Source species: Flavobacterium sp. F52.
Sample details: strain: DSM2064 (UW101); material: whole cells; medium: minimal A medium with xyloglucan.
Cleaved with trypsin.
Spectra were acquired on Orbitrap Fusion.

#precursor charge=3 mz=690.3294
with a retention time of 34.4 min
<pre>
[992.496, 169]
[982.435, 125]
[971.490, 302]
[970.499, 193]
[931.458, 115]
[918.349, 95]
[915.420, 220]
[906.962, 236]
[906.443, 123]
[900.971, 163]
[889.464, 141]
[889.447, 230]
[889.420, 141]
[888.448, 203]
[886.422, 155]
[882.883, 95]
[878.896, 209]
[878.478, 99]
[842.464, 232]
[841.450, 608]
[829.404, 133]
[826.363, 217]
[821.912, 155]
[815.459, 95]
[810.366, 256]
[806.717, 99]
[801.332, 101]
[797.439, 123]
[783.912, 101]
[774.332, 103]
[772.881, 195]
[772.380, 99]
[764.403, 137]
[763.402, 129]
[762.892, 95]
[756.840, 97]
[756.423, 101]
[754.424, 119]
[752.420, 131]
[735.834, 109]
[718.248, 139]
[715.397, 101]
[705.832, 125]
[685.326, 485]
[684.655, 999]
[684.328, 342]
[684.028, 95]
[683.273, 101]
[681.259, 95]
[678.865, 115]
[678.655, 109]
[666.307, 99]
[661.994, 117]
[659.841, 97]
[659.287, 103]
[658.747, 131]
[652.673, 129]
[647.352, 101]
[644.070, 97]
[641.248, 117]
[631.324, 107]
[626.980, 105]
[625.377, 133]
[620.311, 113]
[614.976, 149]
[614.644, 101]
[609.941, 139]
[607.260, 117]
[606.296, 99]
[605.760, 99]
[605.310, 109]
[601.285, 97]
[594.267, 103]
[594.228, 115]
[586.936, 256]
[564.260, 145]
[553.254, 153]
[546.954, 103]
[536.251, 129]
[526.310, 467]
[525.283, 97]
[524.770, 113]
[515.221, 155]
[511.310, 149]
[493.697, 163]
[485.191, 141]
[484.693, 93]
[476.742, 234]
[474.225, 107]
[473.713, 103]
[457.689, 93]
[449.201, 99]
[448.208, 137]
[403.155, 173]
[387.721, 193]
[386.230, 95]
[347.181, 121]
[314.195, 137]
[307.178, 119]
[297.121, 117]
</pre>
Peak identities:
mz,ion
526.310,y4+
625.377,y5+
754.424,y6+
841.450,y7+
970.499,y8+
810.366,y13++
878.896,y14++
826.363,b7+
493.697,b8++
476.742,y8-H2O++
735.834,y12-H2O++
564.260,b5-NH3+
484.693,b8-H2O++
485.191,b8-NH3++
605.760,b10-H2O++
882.883,b15-NH3++
684.328,precursor-H2O+++
684.655,precursor-NH3+++
Sequence: QLAHMMNC[Carbamidomethyl]LESEVHTLR
Conf.: 0.99
Other candidates: none close
Mods: carbamidomethylation on C8
Molecular formula: C85H141N27O27S3
Monoisotopic mass: 2067.9652 Da
Error: +0.5 ppm
Cleavages seen: 9 of 16
Observed mass: 2067.966 Da
Residues the ladder does not order: Q1-A3, M5-N7, H14-R17